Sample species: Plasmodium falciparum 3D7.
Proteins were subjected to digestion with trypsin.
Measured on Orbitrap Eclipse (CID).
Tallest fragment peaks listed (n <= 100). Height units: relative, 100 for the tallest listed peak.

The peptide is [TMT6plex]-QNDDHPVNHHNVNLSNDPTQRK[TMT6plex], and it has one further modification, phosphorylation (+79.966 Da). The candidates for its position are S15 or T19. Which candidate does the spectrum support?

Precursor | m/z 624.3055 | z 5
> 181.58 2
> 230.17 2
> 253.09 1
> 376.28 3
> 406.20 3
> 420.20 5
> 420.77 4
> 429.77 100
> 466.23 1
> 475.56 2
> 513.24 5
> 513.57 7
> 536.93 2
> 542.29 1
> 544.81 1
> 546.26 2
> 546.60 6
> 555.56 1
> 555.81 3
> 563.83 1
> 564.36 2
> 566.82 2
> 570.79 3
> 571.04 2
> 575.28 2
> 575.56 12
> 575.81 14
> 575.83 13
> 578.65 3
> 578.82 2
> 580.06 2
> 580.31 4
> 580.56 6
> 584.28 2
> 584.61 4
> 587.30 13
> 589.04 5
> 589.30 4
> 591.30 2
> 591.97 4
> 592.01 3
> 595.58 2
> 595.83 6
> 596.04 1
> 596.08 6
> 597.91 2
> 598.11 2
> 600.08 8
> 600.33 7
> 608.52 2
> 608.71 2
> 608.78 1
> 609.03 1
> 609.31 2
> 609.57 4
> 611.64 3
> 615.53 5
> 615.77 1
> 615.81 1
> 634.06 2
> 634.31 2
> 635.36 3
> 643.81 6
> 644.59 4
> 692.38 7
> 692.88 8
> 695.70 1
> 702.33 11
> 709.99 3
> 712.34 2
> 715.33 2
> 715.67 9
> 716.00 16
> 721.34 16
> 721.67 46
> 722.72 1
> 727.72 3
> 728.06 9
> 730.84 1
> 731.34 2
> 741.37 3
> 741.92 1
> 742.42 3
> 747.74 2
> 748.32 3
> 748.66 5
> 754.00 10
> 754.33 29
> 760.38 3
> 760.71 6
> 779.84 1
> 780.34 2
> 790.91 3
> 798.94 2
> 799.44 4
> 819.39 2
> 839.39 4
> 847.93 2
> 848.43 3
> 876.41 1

S15 fits y5(2+) at 429.77 and b17(3+) at 754.00; the alternative, T19, fails to. S15 bears the modification, and the peptide is [TMT6plex]-QNDDHPVNHHNVNLS[Phospho]NDPTQRK[TMT6plex].

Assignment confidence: firm
Annotation: 429.77 (y5(2+)) | 587.30 (b3) | 702.33 (b4) | 754.00 (b17(3+)) | 692.88 (y10-98(2+) isotope) | 513.57 (b11(3+) isotope) | 692.38 (y10-98(2+)) | 760.71 (y17(3+) isotope) | 643.81 (b9(2+)) | 513.24 (b11(3+)) | 420.20 (b5(2+)) | 839.39 (b5) | 420.77 (y5-18(2+)) | 584.61 (b13(3+) isotope) | 799.44 (y12-98(2+) isotope) | 760.38 (y17(3+)) | 635.36 (y9-98(2+)) | 376.28 (y1) | 790.91 (y11(2+)) | 741.37 (y10(2+)) | 848.43 (y12(2+) isotope) | 798.94 (y12-98(2+)) | 584.28 (b13(3+)) | 546.26 (b12(3+)) | 847.93 (y12(2+)) | 575.28 (b8(2+)) | 712.34 (b10(2+)) | 230.17 (tag ion) | 578.82 (y8-98(2+)) | 741.92 (y11-98(2+))